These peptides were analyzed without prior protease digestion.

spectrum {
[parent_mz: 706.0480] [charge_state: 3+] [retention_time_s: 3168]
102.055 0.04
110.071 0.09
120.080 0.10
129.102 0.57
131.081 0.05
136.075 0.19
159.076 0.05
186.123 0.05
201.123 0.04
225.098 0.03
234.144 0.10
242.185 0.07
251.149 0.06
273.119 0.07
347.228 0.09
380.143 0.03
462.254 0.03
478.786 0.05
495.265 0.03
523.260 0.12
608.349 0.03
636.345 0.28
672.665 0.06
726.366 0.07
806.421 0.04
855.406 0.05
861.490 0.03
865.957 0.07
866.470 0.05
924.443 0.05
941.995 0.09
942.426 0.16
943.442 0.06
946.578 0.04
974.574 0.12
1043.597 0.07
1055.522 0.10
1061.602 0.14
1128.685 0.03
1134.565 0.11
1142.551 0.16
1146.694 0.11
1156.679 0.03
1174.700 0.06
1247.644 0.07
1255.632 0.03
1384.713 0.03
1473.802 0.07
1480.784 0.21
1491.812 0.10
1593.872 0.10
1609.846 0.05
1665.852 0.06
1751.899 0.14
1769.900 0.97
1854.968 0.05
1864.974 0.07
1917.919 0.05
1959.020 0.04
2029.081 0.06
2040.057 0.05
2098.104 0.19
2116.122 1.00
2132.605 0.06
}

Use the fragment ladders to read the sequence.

The neutral mass of the precursor (m/z 706.0480, 3+) is 2115.122 Da.

Beginning at water plus a proton (19.018), read the y ions from the C-terminus:
y2 234.144: +215.126 = perhaps K + S (order unknown)
y3 347.228: +113.084 = L/I
y4 462.254: +115.026 = D
y6 726.366: +264.112 = perhaps T + Y (order unknown)
y7 855.406: +129.040 = E
y9 1055.522: +200.116 = perhaps L/I + S, or T + V (order unknown)
y10 1142.551: +87.029 = S
y11 1255.632: +113.081 = L/I
y13 1480.784: +225.152 = perhaps K + P (order unknown)
y14 1593.872: +113.088 = L/I
y 2029.081: +435.209 = an unread stretch
From the final y ion to the full peptide (MH+): 87.05 = S

b ladder as read from the N-terminus, with a proton (1.007) as the base:
b2 159.076: +158.069 = perhaps A + S, or G + T (order unknown)
b3 273.119: +114.043 = N
b5 523.260: +250.141 = perhaps H + L/I (order unknown)
b6 636.345: +113.085 = L/I
b8 861.490: +225.145 = perhaps K + P (order unknown)
b9 974.574: +113.084 = L/I
b10 1061.602: +87.028 = S
b11 1174.700: +113.098 = L/I
b 1491.812: +317.112 = perhaps M + W (order unknown)
b 1769.900: +278.088 = perhaps D + Y, or M + M(+15.99) (order unknown)
Gap from the last b ion to MH+ - H2O: 328.22 = an unread stretch

From b 159.076, y 2029.081 and the neutral mass: 71.02 = A
From b 1174.700, y 855.406 and the neutral mass: 87.03 = S
From b 1491.812, y 726.366 and the neutral mass: 101.04 = T
From b 1491.812, y 462.254 and the neutral mass: 163.07 = Y

So far the sequence reads SAN[250.141 Da]L[225.145 Da]LSLSETYDL[215.126 Da], with masses in place of the unread parts. L = Leu or Ile.

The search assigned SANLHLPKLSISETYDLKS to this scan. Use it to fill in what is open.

- LH: calculated 250.143, observed 250.141
- PK: calculated 225.148, observed 225.145
- KS: calculated 215.127, observed 215.126
The peptide's calculated mass is 2115.121 Da.

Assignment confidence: very strong
Peak assignments: 234.144 [y2+]; 347.228 [y3+]; 462.254 [y4+]; 726.366 [y6+]; 855.406 [y7+]; 1055.522 [y9+]; 1142.551 [y10+]; 1255.632 [y11+]; 1480.784 [y13+]; 1593.872 [y14+]; 2029.081 [y18+]; 159.076 [b2+]; 273.119 [b3+]; 523.260 [b5+]; 636.345 [b6+]; 861.490 [b8+]; 974.574 [b9+]; 1061.602 [b10+]; 1174.700 [b11+]; 1491.812 [b14+]; 1769.900 [b16+]; 941.995 [b17++]; 478.786 [b9-H2O++]; 1043.597 [b10-H2O+]; 1156.679 [b11-H2O+]; 1473.802 [b14-H2O+]; 1751.899 [b16-H2O+]; 1864.974 [b17-H2O+]; 131.081 [a2+]; 495.265 [a5+]; 608.349 [a6+]; 946.578 [a9+]; 1146.694 [a11+]; 2116.122 [prec+]; 201.123 [int LS]; 242.185 [int KL]; 251.149 [int LH]; 380.143 [int TYD]; 102.055 [Imm-E]; 110.071 [Imm-H]; 136.075 [Imm-Y]